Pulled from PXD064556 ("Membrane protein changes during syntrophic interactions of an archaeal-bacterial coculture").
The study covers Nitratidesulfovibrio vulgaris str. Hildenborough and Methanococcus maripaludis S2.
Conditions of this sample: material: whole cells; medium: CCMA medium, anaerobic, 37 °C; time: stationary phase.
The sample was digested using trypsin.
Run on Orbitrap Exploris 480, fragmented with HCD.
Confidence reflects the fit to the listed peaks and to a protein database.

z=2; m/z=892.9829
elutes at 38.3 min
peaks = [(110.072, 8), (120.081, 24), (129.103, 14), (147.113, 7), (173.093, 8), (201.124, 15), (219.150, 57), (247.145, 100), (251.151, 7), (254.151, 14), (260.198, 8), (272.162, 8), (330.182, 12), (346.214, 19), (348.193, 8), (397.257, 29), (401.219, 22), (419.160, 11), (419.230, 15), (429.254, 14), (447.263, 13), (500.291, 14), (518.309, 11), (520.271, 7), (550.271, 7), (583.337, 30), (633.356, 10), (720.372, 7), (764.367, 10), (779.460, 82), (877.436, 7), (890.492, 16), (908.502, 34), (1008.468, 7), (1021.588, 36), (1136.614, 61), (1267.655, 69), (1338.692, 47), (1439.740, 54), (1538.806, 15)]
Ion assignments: 147.113 [y1 +K], 260.198 [y2 +L], 397.257 [y3 +H], 583.337 [y4 +W], 779.460 [y6 +PV], 908.502 [y7 +E], 1021.588 [y8 +I], 1136.614 [y9 +D], 1267.655 [y10 +M], 1338.692 [y11 +A], 1439.740 [y12 +T], 720.372 [y12++], 1538.806 [y13 +V], 247.145 [b2 +VF], 346.214 [b3 +V], 447.263 [b4 +T], 764.367 [b7 +AMD], 129.103 [y1-H2O], 890.492 [y7-H2O], 429.254 [b4-H2O], 500.291 [b5-H2O], 219.150 [a2], 173.093 [int. TA], 201.124 [int. VT], 251.151 [int. HL], 254.151 [int. VTA-H2O], 272.162 [int. VTA], 330.182 [int. FVT-H2O], 348.193 [int. FVT], 419.160 [int. TAMD], 419.230 [int. FVTA], 520.271 [int. PVWH], 633.356 [int. PVWHL], 110.072 [H immonium], 120.081 [F immonium]
Best match: VFVTAMDIEPVWHLK (confidence 99%)
Mods: none; Molecular formula: C85H129N19O21S; Mass error: +10.2 ppm; Bonds covered: 12 of 14; From protein: Vitamin B12-dependent ribonucleotide reductase (DVU_3379, Q725P5); Taxon: Nitratidesulfovibrio vulgaris; Residues the ladder does not order: V1-F2, P10-V11